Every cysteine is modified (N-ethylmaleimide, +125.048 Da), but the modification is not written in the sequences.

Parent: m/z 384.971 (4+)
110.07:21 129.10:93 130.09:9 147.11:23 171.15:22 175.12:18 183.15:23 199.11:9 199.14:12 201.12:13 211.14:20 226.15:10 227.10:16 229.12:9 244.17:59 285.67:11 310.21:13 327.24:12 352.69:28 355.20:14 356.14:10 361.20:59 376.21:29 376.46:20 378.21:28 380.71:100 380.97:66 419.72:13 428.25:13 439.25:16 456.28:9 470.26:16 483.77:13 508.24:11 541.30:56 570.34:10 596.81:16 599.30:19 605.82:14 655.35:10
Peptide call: KVVEPEKKPEEPK
Match probability: 99%
Molecular formula: C69H117N17O22
Observed mass: 1535.855 Da
Residues the ladder does not order: P5-E6, P9-E11
Peaks accounted for: 129.10 = y1-H2O | 130.09 = y1-NH3 | 147.11 = y1 | 171.15 = internal VV-CO | 199.11 = internal EP-CO | 199.14 = internal VV | 201.12 = internal VE-CO | 211.14 = b2-NH3 | 226.15 = y2-H2O | 227.10 = internal EP | 229.12 = internal VE | 244.17 = y2 | 310.21 = b3-NH3 | 327.24 = b3 | 355.20 = y3-H2O | 356.14 = internal EPE | 361.20 = y9+++ | 380.71 = precursor-NH3++++ | 380.97 = precursor-NH3++++ M+1 | 428.25 = y7++ | 439.25 = b4-NH3 | 456.28 = b4 | 470.26 = y12+++ | 483.77 = y8-H2O++ | 541.30 = y9++ | 596.81 = y10-H2O++ | 599.30 = y5 | 605.82 = y10++ | 655.35 = y11++

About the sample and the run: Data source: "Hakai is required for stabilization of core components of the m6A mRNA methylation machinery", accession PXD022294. Species: Drosophila melanogaster. The proteins had been digested by trypsin. MS2 spectra: HCD, acquired on Q Exactive Plus.